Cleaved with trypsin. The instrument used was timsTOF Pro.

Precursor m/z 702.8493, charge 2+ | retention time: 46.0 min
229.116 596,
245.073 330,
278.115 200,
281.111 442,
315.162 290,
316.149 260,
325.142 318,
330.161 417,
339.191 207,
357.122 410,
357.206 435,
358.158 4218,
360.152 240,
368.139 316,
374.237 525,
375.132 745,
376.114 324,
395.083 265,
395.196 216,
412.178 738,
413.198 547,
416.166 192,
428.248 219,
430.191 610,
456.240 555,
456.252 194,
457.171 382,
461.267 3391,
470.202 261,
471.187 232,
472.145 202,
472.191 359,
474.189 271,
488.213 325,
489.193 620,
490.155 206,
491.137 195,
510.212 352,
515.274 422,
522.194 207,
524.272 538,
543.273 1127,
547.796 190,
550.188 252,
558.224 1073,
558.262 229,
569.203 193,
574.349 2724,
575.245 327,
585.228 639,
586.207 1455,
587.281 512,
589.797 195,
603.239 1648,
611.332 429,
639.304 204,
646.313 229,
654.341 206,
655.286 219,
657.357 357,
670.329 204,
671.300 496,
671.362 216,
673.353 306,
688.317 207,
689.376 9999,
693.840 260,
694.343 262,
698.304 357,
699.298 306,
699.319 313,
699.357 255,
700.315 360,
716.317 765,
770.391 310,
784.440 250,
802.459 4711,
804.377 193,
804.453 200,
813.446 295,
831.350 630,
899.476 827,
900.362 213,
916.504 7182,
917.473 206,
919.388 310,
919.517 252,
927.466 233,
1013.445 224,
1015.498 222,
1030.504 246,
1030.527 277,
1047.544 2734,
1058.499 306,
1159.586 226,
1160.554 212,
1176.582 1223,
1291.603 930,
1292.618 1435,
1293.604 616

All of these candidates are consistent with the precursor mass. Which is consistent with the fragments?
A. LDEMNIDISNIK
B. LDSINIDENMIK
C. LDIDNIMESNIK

Answer: A
b and y ions matched to peaks: 17 for A, 6 for B and 6 for C.

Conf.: high, 99%
Peak assignments: 689.38: y6 | 916.50: y8 | 802.46: y7 | 358.16: b3 | 461.27: y4 | 1047.54: y9 | 574.35: y5 | 603.24: b5 | 586.21: b5-17 | 1176.58: y10 | 1291.60: y11 | 899.48: y8-17 | 716.32: b6 | 375.13: int. EMN | 585.23: b5-18 | 831.35: b7 | 489.19: b4 | 430.19: int. DISN | 229.12: b2 | 456.24: int. NIDI | 524.27: y9^2 | 374.24: y3 | 357.21: y3-17 | 515.27: y9-18^2 | 330.16: a3 | 357.12: int. EMN-18 | 698.30: b6-18 | 245.07: int. DE | 575.25: a5 | 488.21: int. EMNI | 376.11: int. DEM | 699.30: b6-17 | 315.16: int. ISN | 1030.53: y9-17 | 694.34: precursor-17^2 | 316.15: int. DIS | 693.84: precursor-18^2 | 784.44: y7-18 | 471.19: b4-18 | 646.31: y11^2 | 1013.45: b9-18 | 428.25: int. ISNI | 671.36: y6-18 | 490.16: int. DEMN